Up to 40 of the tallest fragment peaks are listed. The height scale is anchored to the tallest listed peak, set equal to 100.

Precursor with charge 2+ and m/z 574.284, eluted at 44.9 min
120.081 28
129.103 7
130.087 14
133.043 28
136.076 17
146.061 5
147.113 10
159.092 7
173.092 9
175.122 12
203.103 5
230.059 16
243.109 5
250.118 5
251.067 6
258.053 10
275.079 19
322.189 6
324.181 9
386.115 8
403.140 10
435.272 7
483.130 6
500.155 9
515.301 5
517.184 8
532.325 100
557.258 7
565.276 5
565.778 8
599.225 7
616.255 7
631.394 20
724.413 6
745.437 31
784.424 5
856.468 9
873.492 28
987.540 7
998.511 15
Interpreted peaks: y(1) +R at 175.12 | y(2) +F at 322.19 | y(3) +L at 435.27 | y(4) +P at 532.33 | y(5) +V at 631.39 | y(6) +N at 745.44 | y(7) +Q at 873.49 | y(8) +N at 987.54 | b(2) +C[Carbamidomethyl]N at 275.08 | b(3) +Q at 403.14 | b(4) +N at 517.18 | b(5) +V at 616.26 | y(4)-NH3 at 515.30 | y(7)-NH3 at 856.47 | b(2)-NH3 at 258.05 | b(3)-NH3 at 386.12 | b(4)-NH3 at 500.16 | b(5)-NH3 at 599.23 | a(1) at 133.04 | precursor-NH3++ at 565.78 | int(NQ) at 243.11 | immonium F at 120.08
Plausible peptides:
- C[Carbamidomethyl]NQNVPLFR (very strong)
Modified residues: carbamidomethylation on C1
Molecular formula: C49H78N16O14S
Calculated monoisotopic mass: 1146.5604 Da
Explained intensity: 71%
Source protein: DNA, SC005 (AO090005000457, Q2USE5)
Protein's organism: Aspergillus oryzae

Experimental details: The study covers Lathyrus oleraceus and Aspergillus oryzae RIB40. Conditions of this sample: material: aqueous extract of colonized pea; time: 7 days; medium: whole yellow pea (solid-state fermentation). enzyme=trypsin. Instrument: Orbitrap Exploris 480.